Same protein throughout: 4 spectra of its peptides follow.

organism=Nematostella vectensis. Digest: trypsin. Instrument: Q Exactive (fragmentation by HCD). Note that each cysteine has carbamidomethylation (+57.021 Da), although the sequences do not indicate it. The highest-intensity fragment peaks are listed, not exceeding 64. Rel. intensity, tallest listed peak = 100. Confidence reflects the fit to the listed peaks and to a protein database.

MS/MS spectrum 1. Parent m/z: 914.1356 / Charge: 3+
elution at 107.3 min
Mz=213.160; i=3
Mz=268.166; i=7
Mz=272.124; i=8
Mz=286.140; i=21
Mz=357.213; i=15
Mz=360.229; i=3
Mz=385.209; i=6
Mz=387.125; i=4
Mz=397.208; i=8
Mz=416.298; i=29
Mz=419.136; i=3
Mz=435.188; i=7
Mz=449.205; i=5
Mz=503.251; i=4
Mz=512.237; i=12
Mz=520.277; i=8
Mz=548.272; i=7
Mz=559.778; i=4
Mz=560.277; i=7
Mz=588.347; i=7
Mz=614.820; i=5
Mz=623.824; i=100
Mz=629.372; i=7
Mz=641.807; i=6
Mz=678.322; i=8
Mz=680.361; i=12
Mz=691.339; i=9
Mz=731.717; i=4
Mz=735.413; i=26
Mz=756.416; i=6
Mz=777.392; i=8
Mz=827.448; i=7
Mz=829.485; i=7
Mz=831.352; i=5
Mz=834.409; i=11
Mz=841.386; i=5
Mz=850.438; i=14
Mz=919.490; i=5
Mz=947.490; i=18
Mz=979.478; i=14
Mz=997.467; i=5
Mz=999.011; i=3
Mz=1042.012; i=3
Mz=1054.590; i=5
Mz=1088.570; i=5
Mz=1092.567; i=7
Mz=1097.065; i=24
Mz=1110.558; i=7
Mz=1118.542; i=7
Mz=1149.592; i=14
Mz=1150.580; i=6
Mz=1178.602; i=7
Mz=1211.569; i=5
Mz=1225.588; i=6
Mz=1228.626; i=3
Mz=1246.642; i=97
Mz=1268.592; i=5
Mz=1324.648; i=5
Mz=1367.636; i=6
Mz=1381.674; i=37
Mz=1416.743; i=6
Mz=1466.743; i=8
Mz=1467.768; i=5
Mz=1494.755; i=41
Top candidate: IGDVYPVGHTADVGIPGLEDFGDLRK (confidence 0.99)
Explained peaks:
Mz=213.160; i=3; ann=unassigned
Mz=268.166; i=7; ann=internal-GIP
Mz=272.124; i=8; ann=internal-GDV
Mz=286.140; i=21; ann=b(3)
Mz=357.213; i=15; ann=a(4)
Mz=360.229; i=3; ann=unassigned
Mz=385.209; i=6; ann=b(4)
Mz=387.125; i=4; ann=unassigned
Mz=397.208; i=8; ann=internal-PGLE
Mz=416.298; i=29; ann=y(3)
Mz=419.136; i=3; ann=unassigned
Mz=435.188; i=7; ann=internal-GDVY
Mz=449.205; i=5; ann=unassigned
Mz=503.251; i=4; ann=unassigned
Mz=512.237; i=12; ann=internal-PGLED
Mz=520.277; i=8; ann=a(5)
Mz=548.272; i=7; ann=b(5)
Mz=559.778; i=4; ann=unassigned
Mz=560.277; i=7; ann=unassigned
Mz=588.347; i=7; ann=y(5)
Mz=614.820; i=5; ann=y(11)-H2O++
Mz=623.824; i=100; ann=y(11)++
Mz=629.372; i=7; ann=unassigned
Mz=641.807; i=6; ann=unassigned
Mz=678.322; i=8; ann=unassigned
Mz=680.361; i=12; ann=y(12)++
Mz=691.339; i=9; ann=b(14)++
Mz=731.717; i=4; ann=unassigned
Mz=735.413; i=26; ann=y(6)
Mz=756.416; i=6; ann=unassigned
Mz=777.392; i=8; ann=unassigned
Mz=827.448; i=7; ann=unassigned
Mz=829.485; i=7; ann=unassigned
Mz=831.352; i=5; ann=unassigned
Mz=834.409; i=11; ann=unassigned
Mz=841.386; i=5; ann=unassigned
Mz=850.438; i=14; ann=y(7)
Mz=919.490; i=5; ann=unassigned
Mz=947.490; i=18; ann=unassigned
Mz=979.478; i=14; ann=y(8)
Mz=997.467; i=5; ann=unassigned
Mz=999.011; i=3; ann=y(19)++
Mz=1042.012; i=3; ann=unassigned
Mz=1054.590; i=5; ann=unassigned
Mz=1088.570; i=5; ann=y(21)-NH3++
Mz=1092.567; i=7; ann=y(9)
Mz=1097.065; i=24; ann=y(21)++
Mz=1110.558; i=7; ann=b(11)
Mz=1118.542; i=7; ann=unassigned
Mz=1149.592; i=14; ann=y(10)
Mz=1150.580; i=6; ann=unassigned
Mz=1178.602; i=7; ann=y(22)++
Mz=1211.569; i=5; ann=unassigned
Mz=1225.588; i=6; ann=b(12)
Mz=1228.626; i=3; ann=y(11)-H2O
Mz=1246.642; i=97; ann=y(11)
Mz=1268.592; i=5; ann=unassigned
Mz=1324.648; i=5; ann=b(13)
Mz=1367.636; i=6; ann=unassigned
Mz=1381.674; i=37; ann=b(14)
Mz=1416.743; i=6; ann=y(13)
Mz=1466.743; i=8; ann=unassigned
Mz=1467.768; i=5; ann=unassigned
Mz=1494.755; i=41; ann=b(15)

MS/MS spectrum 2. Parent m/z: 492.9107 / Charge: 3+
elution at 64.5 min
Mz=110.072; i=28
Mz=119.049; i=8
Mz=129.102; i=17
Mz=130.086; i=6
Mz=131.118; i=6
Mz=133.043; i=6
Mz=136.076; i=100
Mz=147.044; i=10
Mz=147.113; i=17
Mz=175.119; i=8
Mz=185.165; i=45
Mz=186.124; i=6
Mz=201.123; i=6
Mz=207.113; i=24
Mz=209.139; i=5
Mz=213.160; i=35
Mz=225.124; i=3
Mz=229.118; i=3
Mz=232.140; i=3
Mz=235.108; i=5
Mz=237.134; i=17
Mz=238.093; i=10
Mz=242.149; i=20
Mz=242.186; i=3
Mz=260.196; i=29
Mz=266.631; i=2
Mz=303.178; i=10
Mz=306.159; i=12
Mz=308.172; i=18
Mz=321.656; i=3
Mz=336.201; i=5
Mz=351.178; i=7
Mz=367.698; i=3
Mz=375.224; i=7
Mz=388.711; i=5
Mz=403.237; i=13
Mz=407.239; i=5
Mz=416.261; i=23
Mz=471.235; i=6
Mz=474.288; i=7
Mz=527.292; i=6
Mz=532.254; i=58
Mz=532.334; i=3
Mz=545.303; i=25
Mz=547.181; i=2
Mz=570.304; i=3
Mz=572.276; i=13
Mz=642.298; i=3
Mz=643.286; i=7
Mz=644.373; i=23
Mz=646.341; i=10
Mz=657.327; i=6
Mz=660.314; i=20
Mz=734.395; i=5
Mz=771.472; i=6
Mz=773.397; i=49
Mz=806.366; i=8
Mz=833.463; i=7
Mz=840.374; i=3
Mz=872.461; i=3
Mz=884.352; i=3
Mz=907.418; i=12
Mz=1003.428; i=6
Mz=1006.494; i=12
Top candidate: YAVHVTCGDVDIK (confidence 0.99)
Explained peaks:
Mz=110.072; i=28; ann=imm H
Mz=119.049; i=8; ann=unassigned
Mz=129.102; i=17; ann=y(1)-H2O
Mz=130.086; i=6; ann=y(1)-NH3
Mz=131.118; i=6; ann=unassigned
Mz=133.043; i=6; ann=imm C(cam)
Mz=136.076; i=100; ann=imm Y
Mz=147.044; i=10; ann=unassigned
Mz=147.113; i=17; ann=y(1)
Mz=175.119; i=8; ann=unassigned
Mz=185.165; i=45; ann=unassigned
Mz=186.124; i=6; ann=unassigned
Mz=201.123; i=6; ann=unassigned
Mz=207.113; i=24; ann=a(2)
Mz=209.139; i=5; ann=unassigned
Mz=213.160; i=35; ann=unassigned
Mz=225.124; i=3; ann=unassigned
Mz=229.118; i=3; ann=unassigned
Mz=232.140; i=3; ann=unassigned
Mz=235.108; i=5; ann=b(2)
Mz=237.134; i=17; ann=unassigned
Mz=238.093; i=10; ann=unassigned
Mz=242.149; i=20; ann=unassigned
Mz=242.186; i=3; ann=y(2)-H2O
Mz=260.196; i=29; ann=y(2)
Mz=266.631; i=2; ann=unassigned
Mz=303.178; i=10; ann=unassigned
Mz=306.159; i=12; ann=unassigned
Mz=308.172; i=18; ann=internal-AVH
Mz=321.656; i=3; ann=unassigned
Mz=336.201; i=5; ann=internal-VHV
Mz=351.178; i=7; ann=unassigned
Mz=367.698; i=3; ann=unassigned
Mz=375.224; i=7; ann=y(3)
Mz=388.711; i=5; ann=unassigned
Mz=403.237; i=13; ann=unassigned
Mz=407.239; i=5; ann=internal-AVHV
Mz=416.261; i=23; ann=unassigned
Mz=471.235; i=6; ann=b(4)
Mz=474.288; i=7; ann=y(4)
Mz=527.292; i=6; ann=unassigned
Mz=532.254; i=58; ann=unassigned
Mz=532.334; i=3; ann=unassigned
Mz=545.303; i=25; ann=unassigned
Mz=547.181; i=2; ann=unassigned
Mz=570.304; i=3; ann=b(5)
Mz=572.276; i=13; ann=y(10)++
Mz=642.298; i=3; ann=unassigned
Mz=643.286; i=7; ann=unassigned
Mz=644.373; i=23; ann=unassigned
Mz=646.341; i=10; ann=y(6)
Mz=657.327; i=6; ann=y(12)++
Mz=660.314; i=20; ann=unassigned
Mz=734.395; i=5; ann=unassigned
Mz=771.472; i=6; ann=unassigned
Mz=773.397; i=49; ann=unassigned
Mz=806.366; i=8; ann=y(7)
Mz=833.463; i=7; ann=unassigned
Mz=840.374; i=3; ann=unassigned
Mz=872.461; i=3; ann=unassigned
Mz=884.352; i=3; ann=unassigned
Mz=907.418; i=12; ann=y(8)
Mz=1003.428; i=6; ann=b(9)
Mz=1006.494; i=12; ann=y(9)

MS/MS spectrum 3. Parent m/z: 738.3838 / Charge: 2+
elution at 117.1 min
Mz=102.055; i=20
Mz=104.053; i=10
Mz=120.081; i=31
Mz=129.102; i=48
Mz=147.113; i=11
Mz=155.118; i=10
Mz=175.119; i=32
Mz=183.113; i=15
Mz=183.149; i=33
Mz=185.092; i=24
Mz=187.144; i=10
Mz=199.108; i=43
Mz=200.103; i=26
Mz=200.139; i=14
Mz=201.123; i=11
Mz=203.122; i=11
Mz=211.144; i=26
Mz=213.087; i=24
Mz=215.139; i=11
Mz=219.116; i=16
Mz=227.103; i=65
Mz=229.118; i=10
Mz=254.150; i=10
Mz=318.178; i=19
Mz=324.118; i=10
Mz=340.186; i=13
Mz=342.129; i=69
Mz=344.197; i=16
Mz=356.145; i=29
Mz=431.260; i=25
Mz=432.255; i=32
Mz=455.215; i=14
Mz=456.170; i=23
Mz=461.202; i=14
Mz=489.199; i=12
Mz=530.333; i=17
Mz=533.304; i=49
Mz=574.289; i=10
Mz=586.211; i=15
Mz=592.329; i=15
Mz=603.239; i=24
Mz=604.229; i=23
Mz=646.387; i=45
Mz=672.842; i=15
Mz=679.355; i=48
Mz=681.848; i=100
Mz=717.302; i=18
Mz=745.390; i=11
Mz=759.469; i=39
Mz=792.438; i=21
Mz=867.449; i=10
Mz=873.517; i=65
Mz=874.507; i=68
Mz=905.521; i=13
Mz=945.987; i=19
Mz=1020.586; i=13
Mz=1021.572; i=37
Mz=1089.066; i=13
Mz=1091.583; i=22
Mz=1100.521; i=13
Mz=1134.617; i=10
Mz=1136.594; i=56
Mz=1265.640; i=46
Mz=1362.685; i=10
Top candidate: LPEDFDLLTGSLR (confidence 0.90)
Explained peaks:
Mz=102.055; i=20; ann=imm E
Mz=104.053; i=10; ann=unassigned
Mz=120.081; i=31; ann=imm F
Mz=129.102; i=48; ann=unassigned
Mz=147.113; i=11; ann=unassigned
Mz=155.118; i=10; ann=unassigned
Mz=175.119; i=32; ann=y(1)
Mz=183.113; i=15; ann=internal-SL-H2O
Mz=183.149; i=33; ann=a(2)
Mz=185.092; i=24; ann=unassigned
Mz=187.144; i=10; ann=internal-LT-CO
Mz=199.108; i=43; ann=internal-PE-CO
Mz=200.103; i=26; ann=unassigned
Mz=200.139; i=14; ann=unassigned
Mz=201.123; i=11; ann=internal-SL
Mz=203.122; i=11; ann=unassigned
Mz=211.144; i=26; ann=b(2)
Mz=213.087; i=24; ann=unassigned
Mz=215.139; i=11; ann=internal-LT
Mz=219.116; i=16; ann=unassigned
Mz=227.103; i=65; ann=internal-PE
Mz=229.118; i=10; ann=internal-DL
Mz=254.150; i=10; ann=unassigned
Mz=318.178; i=19; ann=unassigned
Mz=324.118; i=10; ann=internal-PED-H2O
Mz=340.186; i=13; ann=b(3)
Mz=342.129; i=69; ann=internal-PED
Mz=344.197; i=16; ann=unassigned
Mz=356.145; i=29; ann=unassigned
Mz=431.260; i=25; ann=unassigned
Mz=432.255; i=32; ann=y(4)
Mz=455.215; i=14; ann=b(4)
Mz=456.170; i=23; ann=unassigned
Mz=461.202; i=14; ann=unassigned
Mz=489.199; i=12; ann=internal-PEDF
Mz=530.333; i=17; ann=unassigned
Mz=533.304; i=49; ann=y(5)
Mz=574.289; i=10; ann=unassigned
Mz=586.211; i=15; ann=unassigned
Mz=592.329; i=15; ann=unassigned
Mz=603.239; i=24; ann=unassigned
Mz=604.229; i=23; ann=unassigned
Mz=646.387; i=45; ann=y(6)
Mz=672.842; i=15; ann=y(12)-H2O++
Mz=679.355; i=48; ann=unassigned
Mz=681.848; i=100; ann=y(12)++
Mz=717.302; i=18; ann=b(6)
Mz=745.390; i=11; ann=unassigned
Mz=759.469; i=39; ann=y(7)
Mz=792.438; i=21; ann=unassigned
Mz=867.449; i=10; ann=unassigned
Mz=873.517; i=65; ann=unassigned
Mz=874.507; i=68; ann=y(8)
Mz=905.521; i=13; ann=unassigned
Mz=945.987; i=19; ann=unassigned
Mz=1020.586; i=13; ann=unassigned
Mz=1021.572; i=37; ann=y(9)
Mz=1089.066; i=13; ann=unassigned
Mz=1091.583; i=22; ann=unassigned
Mz=1100.521; i=13; ann=unassigned
Mz=1134.617; i=10; ann=unassigned
Mz=1136.594; i=56; ann=y(10)
Mz=1265.640; i=46; ann=y(11)
Mz=1362.685; i=10; ann=y(12)

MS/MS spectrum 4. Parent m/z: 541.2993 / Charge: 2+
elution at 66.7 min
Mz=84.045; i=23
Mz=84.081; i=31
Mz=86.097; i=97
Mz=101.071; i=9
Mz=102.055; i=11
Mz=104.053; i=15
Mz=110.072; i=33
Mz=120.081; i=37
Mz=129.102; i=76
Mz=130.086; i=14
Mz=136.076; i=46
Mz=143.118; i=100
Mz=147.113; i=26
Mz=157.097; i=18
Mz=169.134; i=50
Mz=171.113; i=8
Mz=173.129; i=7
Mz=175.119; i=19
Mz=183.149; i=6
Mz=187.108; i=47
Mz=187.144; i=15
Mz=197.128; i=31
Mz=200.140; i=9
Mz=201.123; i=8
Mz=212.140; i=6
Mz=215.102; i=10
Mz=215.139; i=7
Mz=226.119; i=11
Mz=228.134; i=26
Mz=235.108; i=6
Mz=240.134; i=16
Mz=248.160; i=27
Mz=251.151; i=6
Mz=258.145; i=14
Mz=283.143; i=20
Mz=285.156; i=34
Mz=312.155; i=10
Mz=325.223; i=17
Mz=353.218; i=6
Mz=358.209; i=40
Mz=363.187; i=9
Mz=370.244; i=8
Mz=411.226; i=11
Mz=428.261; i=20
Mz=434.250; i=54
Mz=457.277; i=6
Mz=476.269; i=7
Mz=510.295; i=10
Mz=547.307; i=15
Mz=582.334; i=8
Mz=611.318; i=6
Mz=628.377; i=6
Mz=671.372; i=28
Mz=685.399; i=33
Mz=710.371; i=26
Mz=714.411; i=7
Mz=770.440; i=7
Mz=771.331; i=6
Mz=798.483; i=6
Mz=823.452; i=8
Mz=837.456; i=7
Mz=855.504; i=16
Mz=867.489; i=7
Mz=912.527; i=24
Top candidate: DVPVDVVPNK (confidence 0.99)
Explained peaks:
Mz=84.045; i=23; ann=unassigned
Mz=84.081; i=31; ann=imm K-NH3
Mz=86.097; i=97; ann=unassigned
Mz=101.071; i=9; ann=unassigned
Mz=102.055; i=11; ann=unassigned
Mz=104.053; i=15; ann=unassigned
Mz=110.072; i=33; ann=unassigned
Mz=120.081; i=37; ann=unassigned
Mz=129.102; i=76; ann=y(1)-H2O
Mz=130.086; i=14; ann=y(1)-NH3
Mz=136.076; i=46; ann=unassigned
Mz=143.118; i=100; ann=unassigned
Mz=147.113; i=26; ann=y(1)
Mz=157.097; i=18; ann=unassigned
Mz=169.134; i=50; ann=unassigned
Mz=171.113; i=8; ann=unassigned
Mz=173.129; i=7; ann=unassigned
Mz=175.119; i=19; ann=unassigned
Mz=183.149; i=6; ann=unassigned
Mz=187.108; i=47; ann=a(2)
Mz=187.144; i=15; ann=unassigned
Mz=197.128; i=31; ann=unassigned
Mz=200.140; i=9; ann=unassigned
Mz=201.123; i=8; ann=unassigned
Mz=212.140; i=6; ann=unassigned
Mz=215.102; i=10; ann=b(2)
Mz=215.139; i=7; ann=unassigned
Mz=226.119; i=11; ann=unassigned
Mz=228.134; i=26; ann=unassigned
Mz=235.108; i=6; ann=unassigned
Mz=240.134; i=16; ann=unassigned
Mz=248.160; i=27; ann=unassigned
Mz=251.151; i=6; ann=unassigned
Mz=258.145; i=14; ann=unassigned
Mz=283.143; i=20; ann=unassigned
Mz=285.156; i=34; ann=unassigned
Mz=312.155; i=10; ann=b(3)
Mz=325.223; i=17; ann=unassigned
Mz=353.218; i=6; ann=unassigned
Mz=358.209; i=40; ann=y(3)
Mz=363.187; i=9; ann=unassigned
Mz=370.244; i=8; ann=unassigned
Mz=411.226; i=11; ann=b(4)
Mz=428.261; i=20; ann=unassigned
Mz=434.250; i=54; ann=y(8)++
Mz=457.277; i=6; ann=y(4)
Mz=476.269; i=7; ann=unassigned
Mz=510.295; i=10; ann=unassigned
Mz=547.307; i=15; ann=unassigned
Mz=582.334; i=8; ann=unassigned
Mz=611.318; i=6; ann=unassigned
Mz=628.377; i=6; ann=unassigned
Mz=671.372; i=28; ann=y(6)
Mz=685.399; i=33; ann=unassigned
Mz=710.371; i=26; ann=unassigned
Mz=714.411; i=7; ann=unassigned
Mz=770.440; i=7; ann=y(7)
Mz=771.331; i=6; ann=unassigned
Mz=798.483; i=6; ann=unassigned
Mz=823.452; i=8; ann=unassigned
Mz=837.456; i=7; ann=unassigned
Mz=855.504; i=16; ann=unassigned
Mz=867.489; i=7; ann=y(8)
Mz=912.527; i=24; ann=unassigned

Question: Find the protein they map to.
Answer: Calponin-homology (CH) domain-containing protein (NEMVEDRAFT_v1g239614, A7RNL3).